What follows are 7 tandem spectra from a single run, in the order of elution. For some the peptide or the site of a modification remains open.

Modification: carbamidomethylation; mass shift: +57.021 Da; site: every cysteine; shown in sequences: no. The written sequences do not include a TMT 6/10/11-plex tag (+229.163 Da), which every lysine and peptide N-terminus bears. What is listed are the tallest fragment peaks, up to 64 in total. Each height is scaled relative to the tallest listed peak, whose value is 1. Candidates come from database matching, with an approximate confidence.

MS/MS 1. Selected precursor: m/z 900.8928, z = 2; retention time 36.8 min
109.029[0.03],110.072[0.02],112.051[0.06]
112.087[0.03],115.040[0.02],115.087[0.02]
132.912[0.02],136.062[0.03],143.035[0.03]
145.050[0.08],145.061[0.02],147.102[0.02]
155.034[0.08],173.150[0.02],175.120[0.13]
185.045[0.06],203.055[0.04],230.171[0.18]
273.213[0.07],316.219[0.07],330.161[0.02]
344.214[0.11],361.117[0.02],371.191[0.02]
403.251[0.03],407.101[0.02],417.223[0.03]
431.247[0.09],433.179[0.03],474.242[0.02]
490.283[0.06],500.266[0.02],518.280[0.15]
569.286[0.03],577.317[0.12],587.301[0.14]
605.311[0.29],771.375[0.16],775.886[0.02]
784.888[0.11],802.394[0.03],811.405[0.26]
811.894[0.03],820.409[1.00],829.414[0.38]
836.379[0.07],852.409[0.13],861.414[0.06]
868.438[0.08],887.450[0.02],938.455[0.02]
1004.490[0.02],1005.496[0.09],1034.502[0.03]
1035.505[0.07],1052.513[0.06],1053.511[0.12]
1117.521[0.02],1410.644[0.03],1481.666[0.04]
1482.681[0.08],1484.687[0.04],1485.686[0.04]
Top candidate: NSSSPPS(ph)PSSM(ox)NQR
Confidence in the match: 75%
Other contenders: NSSSPPSPS(ph)SM(ox)NQR (prob. 15%); NSSSPPSPSS(ph)M(ox)NQR (prob. 5%)
Identified fragments for the leading candidate: [(175.120, "y(1)"), (417.223, "y(3)"), (344.214, "b(1)"), (431.247, "b(2)"), (518.280, "b(3)"), (605.311, "b(4)"), (771.375, "y(7)-CH4SO"), (500.266, "b(3)-H2O"), (587.301, "b(4)-H2O"), (868.438, "b(7)-H3PO4"), (316.219, "a(1)"), (403.251, "a(2)"), (490.283, "a(3)"), (577.317, "a(4)"), (112.087, "imm. R-NH3"), (230.171, "intact tag")]

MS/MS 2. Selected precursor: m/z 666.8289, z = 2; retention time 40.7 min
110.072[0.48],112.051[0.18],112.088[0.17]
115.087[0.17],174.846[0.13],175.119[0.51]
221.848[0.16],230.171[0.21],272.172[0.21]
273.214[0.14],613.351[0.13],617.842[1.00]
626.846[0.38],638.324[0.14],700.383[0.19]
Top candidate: AGSPASPPS(ph)PR
Confidence in the match: 85%
Identified fragments: [(175.119, "y(1)"), (272.172, "y(2)"), (613.351, "b(5)"), (700.383, "b(6)"), (273.214, "a(1)"), (617.842, "p-H3PO4^2+"), (112.088, "imm. R-NH3"), (230.171, "intact tag")]

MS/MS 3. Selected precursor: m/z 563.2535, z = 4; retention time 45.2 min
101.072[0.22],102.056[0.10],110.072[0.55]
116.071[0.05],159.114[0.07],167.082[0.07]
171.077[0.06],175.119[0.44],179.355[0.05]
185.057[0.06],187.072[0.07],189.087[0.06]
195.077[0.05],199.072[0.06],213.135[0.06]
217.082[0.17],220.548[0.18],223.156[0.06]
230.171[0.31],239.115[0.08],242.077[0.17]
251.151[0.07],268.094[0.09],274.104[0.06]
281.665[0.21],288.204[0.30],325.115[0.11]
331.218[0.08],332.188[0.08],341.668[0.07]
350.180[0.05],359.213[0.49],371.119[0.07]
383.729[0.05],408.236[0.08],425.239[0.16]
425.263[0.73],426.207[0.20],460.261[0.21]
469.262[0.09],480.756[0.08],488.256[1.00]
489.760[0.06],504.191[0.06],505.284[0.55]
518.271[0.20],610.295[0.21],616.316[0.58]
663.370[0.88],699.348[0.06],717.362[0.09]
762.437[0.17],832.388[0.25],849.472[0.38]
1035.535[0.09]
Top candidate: EEQTDTS(ph)DGESVTHHIR
Confidence in the match: 95%
Other contenders: EEQTDT(ph)SDGESVTHHIR (prob. 5%)
Identified fragments for the leading candidate: [(175.119, "y(1)"), (288.204, "y(2)"), (425.263, "y(3)"), (213.135, "y(3)^2+"), (281.665, "y(4)^2+"), (663.370, "y(5)"), (332.188, "y(5)^2+"), (762.437, "y(6)"), (849.472, "y(7)"), (425.239, "y(7)^2+"), (489.760, "y(8)^2+"), (1035.535, "y(9)"), (518.271, "y(9)^2+"), (359.213, "b(1)"), (488.256, "b(2)"), (616.316, "b(3)"), (717.362, "b(4)"), (832.388, "b(5)"), (408.236, "y(3)-NH3"), (480.756, "y(8)-H2O^2+"), (610.295, "y(11)-H3PO4^2+"), (699.348, "b(4)-H2O"), (331.218, "a(1)"), (460.261, "a(2)"), (187.072, "int GE"), (189.087, "int TD-CO"), (199.072, "int TD-H2O"), (217.082, "int TD"), (223.156, "int HI-CO"), (239.115, "int TH"), (251.151, "int HI"), (274.104, "int GES"), (101.072, "imm. Q"), (102.056, "imm. E"), (110.072, "imm. H"), (230.171, "intact tag")]

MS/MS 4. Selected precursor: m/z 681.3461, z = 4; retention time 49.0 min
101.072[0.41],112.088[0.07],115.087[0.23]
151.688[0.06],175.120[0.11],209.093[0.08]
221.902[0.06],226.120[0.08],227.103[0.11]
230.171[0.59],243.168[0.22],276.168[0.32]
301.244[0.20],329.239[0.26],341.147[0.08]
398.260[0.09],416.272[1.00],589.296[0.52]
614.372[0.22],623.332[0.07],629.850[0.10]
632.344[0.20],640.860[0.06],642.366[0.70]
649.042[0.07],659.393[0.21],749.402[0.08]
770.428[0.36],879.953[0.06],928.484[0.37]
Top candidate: VSPEQPQDQQKTQT(ph)PSETR
Confidence in the match: 80%
Other contenders: VSPEQPQDQQKT(ph)QTPSETR (prob. 10%)
Identified fragments for the leading candidate: [(175.120, "y(1)"), (276.168, "y(2)"), (589.296, "y(5)"), (329.239, "b(1)"), (416.272, "b(2)"), (642.366, "b(4)"), (770.428, "b(5)"), (629.850, "y(9)-H3PO4^2+"), (398.260, "b(2)-H2O"), (301.244, "a(1)"), (614.372, "a(4)"), (209.093, "int PE-H2O"), (226.120, "int QP"), (227.103, "int PE"), (341.147, "int PQD"), (101.072, "imm. Q"), (112.088, "imm. R-NH3"), (230.171, "intact tag")]

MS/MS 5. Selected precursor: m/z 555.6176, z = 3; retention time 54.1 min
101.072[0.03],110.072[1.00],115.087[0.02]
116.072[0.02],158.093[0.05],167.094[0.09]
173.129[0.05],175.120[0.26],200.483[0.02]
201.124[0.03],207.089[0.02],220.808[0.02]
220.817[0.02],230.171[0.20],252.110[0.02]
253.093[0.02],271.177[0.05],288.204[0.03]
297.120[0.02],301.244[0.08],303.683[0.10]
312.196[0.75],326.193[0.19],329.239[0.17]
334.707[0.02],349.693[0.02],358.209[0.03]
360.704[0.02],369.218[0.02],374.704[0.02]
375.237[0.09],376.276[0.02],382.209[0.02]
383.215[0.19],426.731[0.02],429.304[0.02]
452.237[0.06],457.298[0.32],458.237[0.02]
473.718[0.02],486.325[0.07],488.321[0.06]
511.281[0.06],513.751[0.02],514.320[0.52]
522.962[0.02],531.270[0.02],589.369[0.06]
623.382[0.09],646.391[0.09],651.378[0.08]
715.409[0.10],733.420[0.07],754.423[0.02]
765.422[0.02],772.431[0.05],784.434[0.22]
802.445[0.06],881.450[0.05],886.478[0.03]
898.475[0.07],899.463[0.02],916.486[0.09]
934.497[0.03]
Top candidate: VQGHNS(ph)SGTLSIR
Confidence in the match: 75%
Other contenders: VQGHNSS(ph)GTLSIR (prob. 20%)
Identified fragments for the leading candidate: [(175.120, "y(1)"), (288.204, "y(2)"), (375.237, "y(3)"), (488.321, "y(4)"), (589.369, "y(5)"), (646.391, "y(6)"), (733.420, "y(7)"), (329.239, "b(1)"), (457.298, "b(2)"), (514.320, "b(3)"), (651.378, "b(4)"), (326.193, "b(4)^2+"), (765.422, "b(5)"), (383.215, "b(5)^2+"), (158.093, "y(1)-NH3"), (271.177, "y(2)-NH3"), (358.209, "y(3)-NH3"), (715.409, "y(7)-H2O"), (802.445, "y(8)-H3PO4"), (916.486, "y(9)-H3PO4"), (374.704, "b(5)-NH3^2+"), (301.244, "a(1)"), (429.304, "a(2)"), (486.325, "a(3)"), (623.382, "a(4)"), (522.962, "p-H3PO4^3+"), (173.129, "int LS-CO"), (201.124, "int LS"), (252.110, "int HN"), (101.072, "imm. Q"), (110.072, "imm. H"), (230.171, "intact tag")]

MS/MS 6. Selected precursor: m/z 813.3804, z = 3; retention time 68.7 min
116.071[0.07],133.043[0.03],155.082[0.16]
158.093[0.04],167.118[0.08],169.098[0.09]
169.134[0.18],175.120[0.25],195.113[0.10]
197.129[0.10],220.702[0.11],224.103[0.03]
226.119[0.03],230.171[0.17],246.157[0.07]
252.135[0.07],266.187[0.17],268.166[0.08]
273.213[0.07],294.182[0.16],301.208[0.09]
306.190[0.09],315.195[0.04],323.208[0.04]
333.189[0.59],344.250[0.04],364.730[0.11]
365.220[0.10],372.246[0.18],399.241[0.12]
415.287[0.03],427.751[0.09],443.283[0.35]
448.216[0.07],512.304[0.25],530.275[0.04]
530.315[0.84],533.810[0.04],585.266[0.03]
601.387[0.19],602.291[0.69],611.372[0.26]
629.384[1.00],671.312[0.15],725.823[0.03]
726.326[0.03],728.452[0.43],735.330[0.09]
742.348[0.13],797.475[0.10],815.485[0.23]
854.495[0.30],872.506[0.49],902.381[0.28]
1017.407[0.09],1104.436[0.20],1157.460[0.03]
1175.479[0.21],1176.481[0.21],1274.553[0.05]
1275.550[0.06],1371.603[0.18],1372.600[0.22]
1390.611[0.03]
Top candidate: AAASVVSGPPVASDCAS(ph)PGDSAR
Confidence in the match: 99%
Identified fragments: [(175.120, "y(1)"), (246.157, "y(2)"), (333.189, "y(3)"), (448.216, "y(4)"), (602.291, "y(6)"), (301.208, "b(1)"), (372.246, "b(2)"), (443.283, "b(3)"), (530.315, "b(4)"), (629.384, "b(5)"), (728.452, "b(6)"), (815.485, "b(7)"), (872.506, "b(8)"), (158.093, "y(1)-NH3"), (585.266, "y(6)-NH3"), (671.312, "y(7)-H3PO4"), (742.348, "y(8)-H3PO4"), (902.381, "y(9)-H3PO4"), (1017.407, "y(10)-H3PO4"), (1104.436, "y(11)-H3PO4"), (1175.479, "y(12)-H3PO4"), (1274.553, "y(13)-H3PO4"), (1371.603, "y(14)-H3PO4"), (512.304, "b(4)-H2O"), (611.372, "b(5)-H2O"), (797.475, "b(7)-H2O"), (854.495, "b(8)-H2O"), (273.213, "a(1)"), (344.250, "a(2)"), (415.287, "a(3)"), (601.387, "a(5)"), (155.082, "int GP"), (167.118, "int PP-CO"), (169.134, "int PV-CO"), (195.113, "int PP"), (197.129, "int PV"), (252.135, "int GPP"), (268.166, "int PVA"), (294.182, "int PPV"), (365.220, "int PPVA"), (133.043, "imm. C(cam)"), (230.171, "intact tag"), (1176.481, "y(12)-H3PO4 M+1"), (1275.550, "y(13)-H3PO4 M+1"), (1372.600, "y(14)-H3PO4 M+1")]

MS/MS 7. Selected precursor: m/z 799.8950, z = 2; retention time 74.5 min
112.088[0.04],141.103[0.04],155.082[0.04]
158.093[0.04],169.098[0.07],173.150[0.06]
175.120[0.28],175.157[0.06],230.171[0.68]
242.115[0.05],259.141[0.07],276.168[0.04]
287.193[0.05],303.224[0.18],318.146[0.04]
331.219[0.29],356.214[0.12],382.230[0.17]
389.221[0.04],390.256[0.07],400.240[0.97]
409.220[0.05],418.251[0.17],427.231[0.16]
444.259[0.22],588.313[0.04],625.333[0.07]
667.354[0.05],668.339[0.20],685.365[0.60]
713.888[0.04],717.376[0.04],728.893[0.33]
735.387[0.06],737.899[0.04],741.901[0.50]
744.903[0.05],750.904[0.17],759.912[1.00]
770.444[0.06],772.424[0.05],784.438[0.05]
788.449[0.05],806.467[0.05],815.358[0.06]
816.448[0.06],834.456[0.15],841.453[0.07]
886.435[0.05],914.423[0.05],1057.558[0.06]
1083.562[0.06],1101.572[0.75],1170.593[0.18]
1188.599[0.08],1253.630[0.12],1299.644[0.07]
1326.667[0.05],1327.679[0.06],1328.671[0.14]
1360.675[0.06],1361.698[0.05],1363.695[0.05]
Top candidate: TS(ph)PYGVPGSPATR
Confidence in the match: 99%
Identified fragments: [(175.120, "y(1)"), (276.168, "y(2)"), (444.259, "y(4)"), (588.313, "y(6)"), (685.365, "y(7)"), (784.438, "y(8)"), (841.453, "y(9)"), (1101.572, "y(11)"), (331.219, "b(1)"), (815.358, "b(5)"), (914.423, "b(6)"), (158.093, "y(1)-NH3"), (259.141, "y(2)-NH3"), (427.231, "y(4)-NH3"), (667.354, "y(7)-H2O"), (668.339, "y(7)-NH3"), (1083.562, "y(11)-H2O"), (1170.593, "y(12)-H3PO4"), (400.240, "b(2)-H3PO4"), (717.376, "b(5)-H3PO4"), (816.448, "b(6)-H3PO4"), (1057.558, "b(9)-H3PO4"), (303.224, "a(1)"), (886.435, "a(6)"), (750.904, "p-H3PO4^2+"), (141.103, "int PA-CO"), (155.082, "int PG"), (169.098, "int PA"), (242.115, "int PGS"), (318.146, "int PYG"), (112.088, "imm. R-NH3"), (230.171, "intact tag")]

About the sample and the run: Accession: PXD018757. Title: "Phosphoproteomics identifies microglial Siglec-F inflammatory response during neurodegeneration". Sample from Mus musculus. The sample: method: TMT labelled, phosphopeptide enrichment, LC-MS/MS. Digestion: trypsin. The data were collected using HCD fragmentation.